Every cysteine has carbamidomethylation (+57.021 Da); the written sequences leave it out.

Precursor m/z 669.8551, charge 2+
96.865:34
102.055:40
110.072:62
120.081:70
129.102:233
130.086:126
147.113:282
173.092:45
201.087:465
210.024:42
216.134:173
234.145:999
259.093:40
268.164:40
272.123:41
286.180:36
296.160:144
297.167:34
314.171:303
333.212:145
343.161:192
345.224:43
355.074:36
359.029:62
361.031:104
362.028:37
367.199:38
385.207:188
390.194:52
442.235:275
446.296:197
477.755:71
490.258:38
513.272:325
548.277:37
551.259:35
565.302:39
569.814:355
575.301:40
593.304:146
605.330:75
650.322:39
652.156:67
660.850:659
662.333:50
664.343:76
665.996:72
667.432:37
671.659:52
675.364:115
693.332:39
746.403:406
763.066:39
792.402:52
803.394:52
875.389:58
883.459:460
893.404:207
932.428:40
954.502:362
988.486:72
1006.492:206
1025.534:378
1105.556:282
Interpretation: EAIAAHANDLVSK
Confidence: 99%
Modified residues: none
Monoisotopic mass: 1337.6939 Da
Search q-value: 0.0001
From protein: Dihydrolipoyl dehydrogenase (lpdA, P72740)
Taxon: Synechocystis sp.
Precursor neutral mass: 1337.696 Da
Residues the ladder does not order: N8-D9
Peak annotations:
- y2, 234.145
- precursor-H2O^2, 660.850
- b2, 201.087
- y8, 883.459
- y7, 746.403
- y10, 1025.534
- y9, 954.502
- y11^2, 569.814
- y10^2, 513.272
- b3, 314.171
- y1, 147.113
- b11, 1105.556
- y8^2, 442.235
- y1-H2O, 129.102
- b9, 893.404
- b10, 1006.492
- y4, 446.296
- NDL internal, 343.161
- b4, 385.207
- y2-H2O, 216.134
- b6, 593.304
- y3, 333.212
- b3-H2O, 296.160
- y1-NH3, 130.086
- y6, 675.364
- b7, 664.343
- y12^2, 605.330
- b10-H2O, 988.486
- y9^2, 477.755
- Imm-H, 110.072
- b9-H2O, 875.389
- a2, 173.092
- b6-H2O, 575.301
- a1, 102.055
- b4-H2O, 367.199
- a3, 286.180

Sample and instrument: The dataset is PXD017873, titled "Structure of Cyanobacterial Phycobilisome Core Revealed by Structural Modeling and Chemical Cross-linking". The sample is from Synechocystis sp. PCC 6803 substr. GT-S. Experimental condition: treatment: BS3 chemical cross-linking. enzyme=trypsin. Spectrometer: Q Exactive HF.